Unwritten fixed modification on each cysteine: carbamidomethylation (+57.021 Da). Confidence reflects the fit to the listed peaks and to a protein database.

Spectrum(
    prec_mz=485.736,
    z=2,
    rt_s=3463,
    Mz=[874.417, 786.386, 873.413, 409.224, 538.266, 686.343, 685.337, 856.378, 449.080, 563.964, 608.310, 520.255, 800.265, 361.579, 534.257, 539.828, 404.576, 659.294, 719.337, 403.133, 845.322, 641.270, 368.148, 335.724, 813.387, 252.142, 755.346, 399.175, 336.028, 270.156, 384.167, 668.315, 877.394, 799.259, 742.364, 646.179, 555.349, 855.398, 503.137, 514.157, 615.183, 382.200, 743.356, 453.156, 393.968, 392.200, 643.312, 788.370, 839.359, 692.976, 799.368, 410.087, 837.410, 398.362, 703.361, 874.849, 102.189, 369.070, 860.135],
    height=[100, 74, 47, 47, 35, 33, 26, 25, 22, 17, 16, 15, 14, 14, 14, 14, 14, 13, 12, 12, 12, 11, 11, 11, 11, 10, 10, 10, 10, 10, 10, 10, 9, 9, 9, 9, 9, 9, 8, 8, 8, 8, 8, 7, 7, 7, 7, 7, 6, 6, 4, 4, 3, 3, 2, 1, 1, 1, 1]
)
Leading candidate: PSTFEPHR
Probability: 99%
Modified residues: none
Calculated mass: 969.4668 Da
Observed mass: 969.457 Da
Residues the ladder does not order: H7-R8
Fragment matches:
392.20	y3-NH3
409.22	y3
520.26	y4-H2O
538.27	y4
659.29	b6
668.32	y5-NH3
685.34	y5
786.39	y6
855.40	y7-H2O
856.38	y7-NH3
873.41	y7

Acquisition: Conditions of this sample: organism: Macaca fascicularis; material: sperm. Peptides were generated by digestion with trypsin. Spectrometer: timsTOF Pro.